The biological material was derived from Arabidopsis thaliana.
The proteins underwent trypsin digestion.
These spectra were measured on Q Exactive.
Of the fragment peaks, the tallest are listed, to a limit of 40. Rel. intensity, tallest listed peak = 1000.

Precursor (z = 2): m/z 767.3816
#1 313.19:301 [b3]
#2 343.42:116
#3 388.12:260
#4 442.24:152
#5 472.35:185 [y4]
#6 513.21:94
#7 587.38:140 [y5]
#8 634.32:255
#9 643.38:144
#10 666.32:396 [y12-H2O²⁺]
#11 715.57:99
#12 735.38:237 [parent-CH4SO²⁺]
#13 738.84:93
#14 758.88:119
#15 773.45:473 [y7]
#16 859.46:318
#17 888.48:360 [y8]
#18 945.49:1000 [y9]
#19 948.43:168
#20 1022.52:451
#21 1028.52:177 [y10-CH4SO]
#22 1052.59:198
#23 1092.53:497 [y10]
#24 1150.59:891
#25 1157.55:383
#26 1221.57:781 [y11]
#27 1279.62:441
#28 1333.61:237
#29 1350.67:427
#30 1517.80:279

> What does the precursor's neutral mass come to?
The neutral mass is 1532.749 Da, from (m/z − 1.00728) × 2.

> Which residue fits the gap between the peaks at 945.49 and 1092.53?
The difference is 147.04, which corresponds to methionine (M) with oxidation, residue mass 147.04.

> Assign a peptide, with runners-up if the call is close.
ALQEM(ox)GN(deam)GEDLLVK
Confidence in the match: 0.99

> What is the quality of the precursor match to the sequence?
The expected m/z is 767.3769, making the error +6.1 ppm.

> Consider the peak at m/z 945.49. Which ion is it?
m/z 945.49 is y9: the last 9 residues (GNGEDLLVK), charge 1+.

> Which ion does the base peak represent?
The annotation at m/z 945.49 is y9, which stands for the last 9 residues (GNGEDLLVK), charge 1+.

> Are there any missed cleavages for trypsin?
No missed cleavages.